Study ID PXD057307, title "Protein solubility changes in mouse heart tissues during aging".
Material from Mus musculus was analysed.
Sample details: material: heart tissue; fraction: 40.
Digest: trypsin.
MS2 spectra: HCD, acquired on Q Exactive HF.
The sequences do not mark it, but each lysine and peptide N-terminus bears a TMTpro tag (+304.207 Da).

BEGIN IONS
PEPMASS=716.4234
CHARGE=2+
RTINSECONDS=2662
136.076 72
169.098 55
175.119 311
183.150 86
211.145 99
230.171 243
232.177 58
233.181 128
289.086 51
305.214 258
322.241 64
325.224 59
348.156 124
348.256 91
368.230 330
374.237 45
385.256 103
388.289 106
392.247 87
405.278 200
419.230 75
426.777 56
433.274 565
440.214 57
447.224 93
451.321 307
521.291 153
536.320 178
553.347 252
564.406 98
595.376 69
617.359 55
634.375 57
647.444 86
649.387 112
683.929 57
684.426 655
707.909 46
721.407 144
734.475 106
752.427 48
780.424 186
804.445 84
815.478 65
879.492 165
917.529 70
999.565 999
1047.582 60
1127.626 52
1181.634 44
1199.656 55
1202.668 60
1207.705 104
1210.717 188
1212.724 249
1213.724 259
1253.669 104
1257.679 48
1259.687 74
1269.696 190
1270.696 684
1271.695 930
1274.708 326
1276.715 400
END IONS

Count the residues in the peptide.
Residues: 10.

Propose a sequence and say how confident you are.
QPSYVPAPLR - confident, 98%

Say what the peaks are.
175.119 [y1], 385.256 [y3], 553.347 [y5], 815.478 [y7], 999.565 [y9], 433.274 [b1], 617.359 [b3], 780.424 [b4], 879.492 [b5], 1047.582 [b7], 368.230 [y3-17], 536.320 [y5-17], 405.278 [a1], 752.427 [a4], 707.909 [precursor-17(2+)], 348.156 [internal PSY], 447.224 [internal PSYV], 136.076 [Imm-Y], 305.214 [whole tag]

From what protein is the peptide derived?
LIM domain only 7 (Lmo7, A0AAQ4VMW3), residues 268 to 277.

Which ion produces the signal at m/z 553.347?
m/z 553.347 corresponds to y5, i.e. the last 5 residues (PAPLR), charge 1+.

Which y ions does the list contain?
y1, y3, y5, y7 and y9.

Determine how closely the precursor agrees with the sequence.
The mass error is +8.1 ppm, as the calculated m/z is 716.4176.